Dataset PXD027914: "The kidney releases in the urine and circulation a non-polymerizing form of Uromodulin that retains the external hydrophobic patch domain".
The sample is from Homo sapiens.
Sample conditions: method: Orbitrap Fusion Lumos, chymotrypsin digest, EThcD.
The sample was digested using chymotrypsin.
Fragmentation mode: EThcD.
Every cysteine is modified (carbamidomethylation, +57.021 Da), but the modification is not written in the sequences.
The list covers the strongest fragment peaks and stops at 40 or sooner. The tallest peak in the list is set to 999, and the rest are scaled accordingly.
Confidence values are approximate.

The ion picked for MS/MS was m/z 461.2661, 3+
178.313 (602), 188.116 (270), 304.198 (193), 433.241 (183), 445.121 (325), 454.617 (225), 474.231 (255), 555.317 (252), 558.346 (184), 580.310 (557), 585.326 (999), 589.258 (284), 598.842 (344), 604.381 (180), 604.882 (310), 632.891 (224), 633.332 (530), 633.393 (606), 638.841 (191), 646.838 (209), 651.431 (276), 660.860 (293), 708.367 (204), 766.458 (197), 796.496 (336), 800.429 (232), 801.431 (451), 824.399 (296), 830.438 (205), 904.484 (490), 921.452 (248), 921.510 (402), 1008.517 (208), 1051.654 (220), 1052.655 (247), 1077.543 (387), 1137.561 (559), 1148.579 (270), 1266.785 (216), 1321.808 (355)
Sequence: IPVPARDLEKPF (prob. 80%); or something else (prob. 20%)
Precursor neutral mass: 1380.776 Da
Marked peaks: [(904.484, "y7"), (651.431, "c6"), (766.458, "c7")]